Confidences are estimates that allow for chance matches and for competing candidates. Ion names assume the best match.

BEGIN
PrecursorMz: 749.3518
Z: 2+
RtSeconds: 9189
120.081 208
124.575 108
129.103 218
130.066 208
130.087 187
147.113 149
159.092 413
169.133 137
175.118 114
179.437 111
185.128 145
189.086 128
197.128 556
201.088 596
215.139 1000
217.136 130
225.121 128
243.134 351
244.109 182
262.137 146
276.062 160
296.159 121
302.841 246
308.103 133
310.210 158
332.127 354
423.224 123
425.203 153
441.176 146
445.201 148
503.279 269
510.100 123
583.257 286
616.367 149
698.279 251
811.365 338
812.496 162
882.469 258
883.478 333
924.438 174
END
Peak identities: y(1) at 147.113, y(3) at 423.224, y(4) at 583.257, y(5) at 698.279, y(6) at 811.365, y(7) at 924.438, b(2) at 243.134, y(1)-18 at 129.103, y(1)-17 at 130.087, b(2)-18 at 225.121, b(3)-18 at 296.159, b(4)-18 at 425.203, a(2) at 215.139, AEM internal at 332.127, imm(F) at 120.081
Sequence: ELAEMLLDC[Carbamidomethyl]FEK
ID confidence: very strong
Formula: C65H104N14O22S2 | Monoisotopic mass: 1496.6891 Da | Mass error: -0.0 ppm | Intensity explained: 43% | Cleavages seen: 7 of 11 | Protein: Bifunctional polymyxin resistance protein ArnA (arnA, B4ETL7) | Residues: 576-587 | Species: Proteus mirabilis | Measured neutral mass: 1496.689 Da | Stretches of unproven order: E1-L2, A3-M5, F10-E11

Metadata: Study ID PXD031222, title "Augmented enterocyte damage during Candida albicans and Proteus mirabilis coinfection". Species in the dataset: Candida albicans and Proteus mirabilis HI4320. Digestion was done with trypsin. Measurements were performed with Q Exactive HF as the instrument.